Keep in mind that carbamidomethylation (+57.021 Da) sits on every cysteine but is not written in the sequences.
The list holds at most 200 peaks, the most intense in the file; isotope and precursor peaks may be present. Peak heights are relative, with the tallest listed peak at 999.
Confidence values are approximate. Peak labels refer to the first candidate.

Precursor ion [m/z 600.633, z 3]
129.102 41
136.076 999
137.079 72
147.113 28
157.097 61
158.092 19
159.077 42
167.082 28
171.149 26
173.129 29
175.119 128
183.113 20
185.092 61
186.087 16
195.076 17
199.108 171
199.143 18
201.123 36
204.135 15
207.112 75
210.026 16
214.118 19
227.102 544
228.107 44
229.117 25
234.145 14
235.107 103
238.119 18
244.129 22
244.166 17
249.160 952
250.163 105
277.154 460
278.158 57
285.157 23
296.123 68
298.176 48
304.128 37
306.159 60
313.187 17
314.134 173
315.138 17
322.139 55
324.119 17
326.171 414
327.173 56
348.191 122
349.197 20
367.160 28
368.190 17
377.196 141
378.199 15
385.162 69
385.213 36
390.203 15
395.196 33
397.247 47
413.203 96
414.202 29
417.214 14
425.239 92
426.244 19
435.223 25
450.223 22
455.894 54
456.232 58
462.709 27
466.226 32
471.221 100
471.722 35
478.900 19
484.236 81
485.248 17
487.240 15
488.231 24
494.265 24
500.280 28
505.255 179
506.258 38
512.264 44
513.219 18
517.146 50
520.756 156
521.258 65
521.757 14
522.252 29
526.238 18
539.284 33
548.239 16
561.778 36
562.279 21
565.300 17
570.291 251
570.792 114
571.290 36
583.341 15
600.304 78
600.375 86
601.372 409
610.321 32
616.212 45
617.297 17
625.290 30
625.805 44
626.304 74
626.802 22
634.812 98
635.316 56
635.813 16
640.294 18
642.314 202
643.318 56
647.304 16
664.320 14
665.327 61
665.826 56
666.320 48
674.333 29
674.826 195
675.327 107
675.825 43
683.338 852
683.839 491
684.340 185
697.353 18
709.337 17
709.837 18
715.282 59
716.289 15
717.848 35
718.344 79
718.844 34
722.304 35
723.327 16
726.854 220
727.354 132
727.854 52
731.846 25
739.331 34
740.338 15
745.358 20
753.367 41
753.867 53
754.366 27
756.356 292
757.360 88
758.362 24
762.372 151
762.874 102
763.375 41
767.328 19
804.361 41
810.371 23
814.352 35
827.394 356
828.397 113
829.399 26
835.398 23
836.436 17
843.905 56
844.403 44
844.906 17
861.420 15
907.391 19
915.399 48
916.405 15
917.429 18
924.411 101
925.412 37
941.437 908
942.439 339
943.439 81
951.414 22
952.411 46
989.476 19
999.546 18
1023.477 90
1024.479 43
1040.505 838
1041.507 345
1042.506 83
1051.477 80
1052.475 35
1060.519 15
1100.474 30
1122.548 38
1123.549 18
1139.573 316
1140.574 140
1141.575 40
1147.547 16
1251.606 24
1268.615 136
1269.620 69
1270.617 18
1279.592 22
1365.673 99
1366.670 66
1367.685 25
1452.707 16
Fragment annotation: 136.076 [imm. Y], 137.079 [imm. Y iso1], 157.097 [int. SP-CO], 158.092 [y(1)-NH3], 159.077 [int. AS], 167.082 [int. SP-H2O], 171.149 [int. VV-CO], 175.119 [y(1)], 185.092 [int. SP], 186.087 [int. NA], 199.108 [int. PE-CO], 199.143 [int. VV], 201.123 [int. EV-CO], 207.112 [int. YA-CO], 214.118 [int. VN], 227.102 [int. PE], 228.107 [int. PE iso1], 229.117 [int. EV], 235.107 [int. YA], 249.160 [a(2)], 250.163 [a(2) iso1], 277.154 [b(2)], 278.158 [b(2) iso1], 285.157 [int. VNA], 296.123 [int. SPE-H2O], 304.128 [int. YAS-H2O], 306.159 [y(2)], 313.187 [int. VVN], 314.134 [int. SPE], 315.138 [int. SPE iso1], 322.139 [int. YAS], 326.171 [int. PEV], 327.173 [int. PEV iso1], 348.191 [b(3)], 349.197 [b(3) iso1], 377.196 [y(3)], 378.199 [y(3) iso1], 413.203 [int. SPEV], 414.202 [int. SPEV iso1], 417.214 [b(4)-H2O], 425.239 [int. PEVV], 426.244 [int. PEVV iso1], 435.223 [b(4)], 462.709 [y(8)-NH3++], 471.221 [y(8)++], 471.722 [y(8)++ iso1], 487.240 [y(4)-H2O], 488.231 [y(4)-NH3], 505.255 [y(4)], 506.258 [y(4) iso1], 520.756 [y(9)++], 521.258 [y(9)++ iso1], 521.757 [y(9)++ iso2], 539.284 [int. PEVVN], 561.778 [y(10)-NH3++], 562.279 [y(10)-NH3++ iso1], 570.291 [y(10)++], 570.792 [y(10)++ iso1], 571.290 [y(10)++ iso2], 610.321 [int. PEVVNA], 625.290 [y(5)-NH3], 625.805 [y(11)-H2O++], 626.304 [y(11)-NH3++], 626.802 [y(11)-NH3++ iso1], 634.812 [y(11)++], 635.316 [y(11)++ iso1], 635.813 [y(11)++ iso2], 642.314 [y(5)], 643.318 [y(5) iso1], 674.333 [y(12)-H2O++], 674.826 [y(12)-NH3++], 675.327 [y(12)-NH3++ iso1], 675.825 [y(12)-NH3++ iso2], 683.338 [y(12)++], 683.839 [y(12)++ iso1], 684.340 [y(12)++ iso2], 717.848 [y(13)-H2O++], 718.344 [y(13)-NH3++], 718.844 [y(13)-NH3++ iso1], 726.854 [y(13)++], 727.354 [y(13)++ iso1], 727.854 [y(13)++ iso2], 739.331 [y(6)-NH3], 740.338 [y(6)-NH3 iso1], 753.367 [y(14)-H2O++], 753.867 [y(14)-NH3++], 754.366 [y(14)-NH3++ iso1], 756.356 [y(6)], 757.360 [y(6) iso1], 758.362 [y(6) iso2], 762.372 [y(14)++], 762.874 [y(14)++ iso1], 763.375 [y(14)++ iso2], 810.371 [y(7)-NH3], 827.394 [y(7)], 828.397 [y(7) iso1], 829.399 [y(7) iso2], 835.398 [y(15)-NH3++], 843.905 [y(15)++], 844.403 [y(15)++ iso1], 844.906 [y(15)++ iso2], 924.411 [y(8)-NH3], 925.412 [y(8)-NH3 iso1], 941.437 [y(8)], 942.439 [y(8) iso1], 943.439 [y(8) iso2], 1023.477 [y(9)-NH3], 1024.479 [y(9)-NH3 iso1], 1040.505 [y(9)], 1041.507 [y(9) iso1], 1042.506 [y(9) iso2], 1122.548 [y(10)-NH3], 1123.549 [y(10)-NH3 iso1], 1139.573 [y(10)], 1140.574 [y(10) iso1], 1141.575 [y(10) iso2], 1268.615 [y(11)], 1269.620 [y(11) iso1], 1270.617 [y(11) iso2], 1365.673 [y(12)], 1366.670 [y(12) iso1], 1367.685 [y(12) iso2], 1452.707 [y(13)]
Interpretation: IYASPEVVNANHQAMR [secure]
PTMs: none
Theoretical neutral mass: 1798.8785 Da
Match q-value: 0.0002
Source protein: Uncharacterized protein (PBR_1042, D8DSW1)
Location: 610-625
Organism: Segatella baroniae
Precursor neutral mass: 1798.877 Da

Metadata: Species: Segatella baroniae B14. Conditions of this sample: strain: B14; material: cells; medium: M2-B. The sample was digested using trypsin. The instrument in this experiment was Q Exactive HF; ions were fragmented by HCD.